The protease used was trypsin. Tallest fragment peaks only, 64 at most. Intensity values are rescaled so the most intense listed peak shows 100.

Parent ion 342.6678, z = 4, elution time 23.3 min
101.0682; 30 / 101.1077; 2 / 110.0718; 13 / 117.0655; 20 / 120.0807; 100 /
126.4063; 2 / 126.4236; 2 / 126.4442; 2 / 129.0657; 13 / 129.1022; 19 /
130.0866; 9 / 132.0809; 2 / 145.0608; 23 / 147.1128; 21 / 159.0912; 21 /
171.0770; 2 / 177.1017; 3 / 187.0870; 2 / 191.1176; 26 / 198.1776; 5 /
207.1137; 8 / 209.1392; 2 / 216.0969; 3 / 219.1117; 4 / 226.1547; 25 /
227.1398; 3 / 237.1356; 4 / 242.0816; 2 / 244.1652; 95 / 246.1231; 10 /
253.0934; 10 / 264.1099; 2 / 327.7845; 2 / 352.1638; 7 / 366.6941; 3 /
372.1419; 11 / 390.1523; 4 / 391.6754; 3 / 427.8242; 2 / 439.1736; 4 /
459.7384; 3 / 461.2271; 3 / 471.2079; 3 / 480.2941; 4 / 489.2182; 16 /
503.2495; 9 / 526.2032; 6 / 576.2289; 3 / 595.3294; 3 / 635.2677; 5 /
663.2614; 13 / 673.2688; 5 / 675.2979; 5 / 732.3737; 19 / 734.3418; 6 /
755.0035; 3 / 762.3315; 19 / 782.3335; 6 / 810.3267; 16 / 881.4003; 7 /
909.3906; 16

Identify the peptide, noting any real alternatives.
SGAFSWHDHVPK 99%

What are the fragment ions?
| m/z | ion |
|---|---|
| 120.08 | imm(F) |
| 244.17 | y(2) |
| 191.12 | int(AF-CO) |
| 226.15 | y(2)-H2O |
| 145.06 | b(2) |
| 159.09 | imm(W) |
| 147.11 | y(1) |
| 117.07 | a(2) |
| 129.10 | y(1)-H2O |
| 732.37 | y(6) |
| 489.22 | int(HDHV) |
| 129.07 | int(GA) |
| 110.07 | imm(H) |
| 253.09 | int(HD) |
| 503.25 | y(8)++ |
| 130.09 | y(1)-NH3 |
| 352.16 | int(DHV) |
| 526.20 | int(SWHD) |
| 480.29 | y(4) |
| 439.17 | int(WHD) |
| 219.11 | int(AF) |
| 390.15 | int(HDH) |
| 237.14 | int(HV) |
| 366.69 | y(6)++ |
| 216.10 | b(3) |
| 459.74 | y(7)++ |
| 576.23 | int(WHDH) |
| 595.33 | y(5) |
| 227.14 | y(2)-NH3 |
| 101.11 | imm(K) |
| 209.14 | int(HV-CO) |

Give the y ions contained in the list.
y1, y2, y4, y5, y6, y7 and y8.

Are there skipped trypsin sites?
Missed cleavages: none.

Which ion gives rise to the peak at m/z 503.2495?
m/z 503.2495, ion y(8)++, the last 8 residues (SWHDHVPK), charge 2+.

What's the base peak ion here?
mz=120.0807; ion=imm(F); description=the immonium ion of phenylalanine